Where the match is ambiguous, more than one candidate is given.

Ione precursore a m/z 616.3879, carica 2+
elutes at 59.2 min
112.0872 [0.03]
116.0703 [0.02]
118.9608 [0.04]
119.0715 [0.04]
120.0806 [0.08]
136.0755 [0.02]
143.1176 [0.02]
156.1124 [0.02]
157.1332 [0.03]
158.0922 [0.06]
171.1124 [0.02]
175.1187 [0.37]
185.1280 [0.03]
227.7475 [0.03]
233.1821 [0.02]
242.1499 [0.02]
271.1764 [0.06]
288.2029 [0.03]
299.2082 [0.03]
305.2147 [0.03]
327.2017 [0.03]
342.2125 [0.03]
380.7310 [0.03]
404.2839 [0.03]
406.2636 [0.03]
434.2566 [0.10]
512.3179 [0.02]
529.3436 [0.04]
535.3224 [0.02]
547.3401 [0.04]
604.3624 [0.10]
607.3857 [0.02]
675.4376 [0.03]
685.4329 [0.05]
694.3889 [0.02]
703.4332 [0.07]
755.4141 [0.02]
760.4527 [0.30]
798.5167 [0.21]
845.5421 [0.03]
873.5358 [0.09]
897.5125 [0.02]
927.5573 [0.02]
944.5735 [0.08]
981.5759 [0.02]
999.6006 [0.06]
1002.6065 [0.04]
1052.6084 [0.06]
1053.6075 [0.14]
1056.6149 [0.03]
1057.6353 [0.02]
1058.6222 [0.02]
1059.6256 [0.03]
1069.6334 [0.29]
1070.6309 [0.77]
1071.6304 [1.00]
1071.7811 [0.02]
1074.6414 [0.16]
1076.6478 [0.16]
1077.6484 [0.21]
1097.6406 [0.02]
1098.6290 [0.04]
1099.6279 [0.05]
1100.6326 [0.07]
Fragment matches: 175.1187 is y1 +R | 288.2029 is y2 +L | 529.3436 is y5 +GIA | 685.4329 is y7 +GV | 798.5167 is y8 +L | 434.2566 is b1 +(tmtpro)-E | 547.3401 is b2 +L | 604.3624 is b3 +G | 703.4332 is b4 +V | 760.4527 is b5 +G | 873.5358 is b6 +I | 944.5735 is b7 +A | 158.0922 is y1-17 | 271.1764 is y2-17 | 342.2125 is y3-17 | 512.3179 is y5-17 | 406.2636 is a1 | 675.4376 is a4 | 845.5421 is a6 | 607.3857 is precursor-18^2+ | 242.1499 is int GIA | 327.2017 is int LGVG | 112.0872 is immonium R-17 | 305.2147 is whole tag
Candidate peptides:
- (tmtpro)-ELGVGIALR (99%)
Modified residues: a TMTpro tag on the N-terminus | Chemical formula: C49[13C]7H99N13[15N]2O15 | Precursor error: -0.7 ppm | Bonds covered: 8 of 8 | Source protein: Fatty acid-binding protein 5 (FABP5, Q01469) | Residues: 25-33 | Measured neutral mass: 1230.761 Da | Order not shown by the fragments: none

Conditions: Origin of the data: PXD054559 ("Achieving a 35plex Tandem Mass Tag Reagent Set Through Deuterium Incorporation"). Species of origin: Homo sapiens. Sample conditions: material: cells. The protease used was trypsin. The technique used to fragment the peptides was HCD.